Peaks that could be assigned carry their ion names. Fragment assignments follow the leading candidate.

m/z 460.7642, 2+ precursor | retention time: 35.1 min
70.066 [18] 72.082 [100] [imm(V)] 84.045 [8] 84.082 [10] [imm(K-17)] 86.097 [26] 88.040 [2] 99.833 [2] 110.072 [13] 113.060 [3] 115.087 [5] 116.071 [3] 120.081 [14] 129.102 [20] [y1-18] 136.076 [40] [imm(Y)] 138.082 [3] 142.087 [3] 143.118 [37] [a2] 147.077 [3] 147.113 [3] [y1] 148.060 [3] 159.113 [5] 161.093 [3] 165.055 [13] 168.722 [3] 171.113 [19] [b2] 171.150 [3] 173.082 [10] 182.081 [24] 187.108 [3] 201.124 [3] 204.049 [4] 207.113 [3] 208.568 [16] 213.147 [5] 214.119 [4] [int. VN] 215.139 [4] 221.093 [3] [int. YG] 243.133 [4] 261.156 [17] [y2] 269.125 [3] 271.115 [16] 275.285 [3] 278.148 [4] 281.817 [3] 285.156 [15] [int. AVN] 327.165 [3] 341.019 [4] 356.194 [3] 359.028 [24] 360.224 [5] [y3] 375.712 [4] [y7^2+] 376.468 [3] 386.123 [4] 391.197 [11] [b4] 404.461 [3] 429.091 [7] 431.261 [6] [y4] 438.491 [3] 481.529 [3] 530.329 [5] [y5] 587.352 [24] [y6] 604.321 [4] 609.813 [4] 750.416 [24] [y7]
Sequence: VAYGVAVNK
How sure: 0.99
Close rivals: none in contention
Chemical formula: C42H69N11O12; Calculated mass: 919.5127 Da; Explained intensity: 53%; Measured neutral mass: 919.514 Da; Residues whose order the peaks leave open: V1-A2

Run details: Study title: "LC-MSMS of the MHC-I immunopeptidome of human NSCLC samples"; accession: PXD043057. Source organism: Homo sapiens. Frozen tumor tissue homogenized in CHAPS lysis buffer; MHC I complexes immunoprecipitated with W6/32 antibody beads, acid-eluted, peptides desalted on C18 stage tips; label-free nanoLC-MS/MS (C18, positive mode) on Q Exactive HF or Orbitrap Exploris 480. The sample: material: lung tumor tissue; clinical group: non-small cell lung carcinoma; extract: MHC class I immunoprecipitation (W6/32), eluted peptides. No protease was added before measurement.